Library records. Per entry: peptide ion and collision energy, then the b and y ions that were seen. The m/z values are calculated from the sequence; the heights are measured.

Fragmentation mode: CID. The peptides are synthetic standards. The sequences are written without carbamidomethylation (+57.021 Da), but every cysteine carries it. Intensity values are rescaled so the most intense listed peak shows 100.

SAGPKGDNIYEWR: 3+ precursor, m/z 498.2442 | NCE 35
159.08 2 b2
327.16 39 y4²⁺
361.20 10 y2
364.17 4 b8²⁺
383.70 2 y5²⁺
420.71 36 b9²⁺
441.25 2 b5
490.24 28 y3
566.77 7 b11²⁺
639.32 2 y10²⁺
653.30 100 y4
659.81 3 b12²⁺
667.83 27 y11²⁺
727.34 39 b8
766.39 1 y5
840.42 25 b9

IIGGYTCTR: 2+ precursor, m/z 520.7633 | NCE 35
227.18 17 b2
276.17 2 y2
284.20 2 b3
341.22 1 b4
407.68 3 y7²⁺
436.20 2 y3
464.22 7 y8²⁺
504.28 6 b5
537.24 10 y4
605.33 1 b6
700.31 5 y5
757.33 4 y6
814.35 100 y7
927.44 2 y8

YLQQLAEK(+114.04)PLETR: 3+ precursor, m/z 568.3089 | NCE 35
175.12 2 y1
276.17 13 y2
277.15 15 b2
308.18 27 y5²⁺
405.21 15 y3
429.25 33 y6²⁺
493.77 16 y7²⁺
518.29 10 y4
529.29 26 y8²⁺
533.27 9 b4
544.79 35 b8²⁺
585.83 7 y9²⁺
593.32 3 b9²⁺
615.35 100 y5
646.36 16 b5
649.86 16 y10²⁺
713.89 58 y11²⁺
714.38 38 b11²⁺
717.39 10 b6
764.90 4 b12²⁺
770.43 9 y12²⁺
846.44 10 b7
857.48 5 y6
986.53 2 y7
1057.56 2 y8
1088.57 6 b8

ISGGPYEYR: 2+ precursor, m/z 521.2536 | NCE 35
175.12 8 y1
201.12 20 b2
258.14 7 b3
315.17 6 b4
338.18 19 y2
364.17 19 y5²⁺
392.68 7 y6²⁺
412.22 3 b5
421.20 14 y7²⁺
464.71 25 y8²⁺
467.22 8 y3
575.28 3 b6
630.29 5 y4
704.33 9 b7
727.34 31 y5
784.36 33 y6
841.38 100 y7
867.39 6 b8
928.42 46 y8

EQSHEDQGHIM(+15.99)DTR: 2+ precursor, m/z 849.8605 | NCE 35
276.17 88 y2
391.19 6 y3
482.20 6 b4
538.23 25 y4
611.24 19 b5
651.31 25 y5
677.79 31 y11²⁺
721.31 56 y12²⁺
726.27 62 b6
785.34 12 y13²⁺
788.37 19 y6
911.35 12 b8
973.45 100 y8
1048.41 19 b9
1088.48 44 y9
1161.49 25 b10
1217.52 25 y10
1308.53 12 b11
1423.55 81 b12

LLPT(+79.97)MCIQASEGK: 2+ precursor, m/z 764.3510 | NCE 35
333.18 1 y3
420.21 3 y4
491.25 2 y5
505.24 3 b4
602.74 24 y10²⁺
619.30 4 y6
636.28 3 b5
651.27 100 y11²⁺
707.81 8 y12²⁺
732.39 8 y7
796.31 1 b6
892.42 7 y8
1023.46 2 y9
1204.47 1 y10
1301.53 4 y11

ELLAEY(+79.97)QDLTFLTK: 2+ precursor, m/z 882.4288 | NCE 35
248.16 2 y2
356.22 10 b3
361.24 18 y3
419.24 47 y7²⁺
427.26 7 b4
483.27 2 y8²⁺
508.31 54 y4
556.30 11 b5
604.78 42 y9²⁺
609.36 70 y5
669.30 20 y10²⁺
704.82 96 y11²⁺
722.44 21 y6
761.37 90 y12²⁺
799.33 15 b6
817.91 19 y13²⁺
837.47 48 y7
927.39 7 b7
965.53 44 y8
1042.41 12 b8
1155.50 21 b9
1208.56 89 y9
1256.54 9 b10
1337.60 77 y10
1403.61 10 b11
1408.64 100 y11
1516.70 9 b12
1521.72 11 y12
1617.74 11 b13

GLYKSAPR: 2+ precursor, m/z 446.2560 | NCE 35
171.11 3 b2
175.12 3 y1
272.17 7 y2
275.16 2 b5²⁺
279.67 7 y5²⁺
334.18 6 b3
343.21 14 y3
361.20 55 y6²⁺
417.75 6 y7²⁺
430.24 100 y4
462.27 2 b4
549.30 3 b5
558.34 38 y5
620.34 3 b6
721.40 17 y6

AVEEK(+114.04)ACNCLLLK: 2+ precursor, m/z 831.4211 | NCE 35
260.20 12 y2
300.16 2 b3
371.69 4 b6²⁺
373.28 15 y3
429.20 5 b4
486.36 9 y4
588.74 4 b9²⁺
617.33 27 y9²⁺
645.28 3 b10²⁺
646.40 19 y5
671.34 23 b5
681.85 22 y10²⁺
701.83 6 b11²⁺
742.37 21 b6
746.37 38 y11²⁺
758.37 4 b12²⁺
760.44 27 y6
795.90 7 y12²⁺
902.40 10 b7
920.47 68 y7
991.51 100 y8
1016.45 5 b8
1176.48 6 b9
1233.64 23 y9
1289.56 15 b10
1362.69 8 y10
1402.65 27 b11
1491.73 3 y11
1515.73 23 b12

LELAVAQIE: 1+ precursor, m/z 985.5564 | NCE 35
356.22 1 b3
427.26 2 b4
460.24 3 y4
526.32 8 b5
559.31 3 y5
597.36 11 b6
630.35 2 y6
725.42 33 b7
743.43 4 y7
838.50 100 b8

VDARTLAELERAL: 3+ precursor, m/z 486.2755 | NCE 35
203.14 5 y2
215.10 22 b2
286.14 9 b3
301.19 47 y5²⁺
328.69 15 b6²⁺
359.24 43 y3
364.21 20 b7²⁺
365.71 12 y6²⁺
401.23 20 y7²⁺
428.73 67 b8²⁺
442.24 24 b4
457.77 11 y8²⁺
488.28 1 y4
543.29 3 b5
549.79 12 b10²⁺
586.34 5 y10²⁺
601.37 100 y5
621.86 80 y11²⁺
627.84 36 b11²⁺
656.37 27 b6
663.36 68 b12²⁺
679.38 79 y12²⁺
727.41 40 b7
730.41 37 y6
801.45 16 y7
856.45 42 b8
969.54 2 b9

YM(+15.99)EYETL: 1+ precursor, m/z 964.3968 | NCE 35
311.11 8 b2
440.15 24 b3
525.26 2 y4
603.21 50 b4
654.30 16 y5
732.25 93 b5
801.33 3 y6
833.30 100 b6

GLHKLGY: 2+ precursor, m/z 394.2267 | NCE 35
171.11 3 b2
182.08 7 y1
239.10 3 y2
303.69 3 b6²⁺
308.17 7 b3
309.17 100 y5²⁺
352.19 1 y3
365.72 4 y6²⁺
436.27 2 b4
480.28 13 y4
549.35 3 b5
606.37 5 b6
617.34 23 y5

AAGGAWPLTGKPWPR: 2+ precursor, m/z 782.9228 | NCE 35
257.12 2 b4
272.17 2 y2
328.16 5 b5
458.25 1 y3
477.78 2 y8²⁺
514.24 22 b6
526.31 9 y9²⁺
555.30 26 y4
611.29 2 b7
619.35 12 y10²⁺
647.34 1 b13²⁺
654.86 4 y11²⁺
683.40 12 y5
695.87 2 b14²⁺
711.89 6 y13²⁺
724.38 4 b8
740.42 16 y6
747.40 6 y14²⁺
825.43 3 b9
841.47 11 y7
882.45 2 b10
954.55 5 y8
1010.54 4 b11
1051.60 100 y9
1237.68 8 y10
1293.67 2 b13
1390.73 2 b14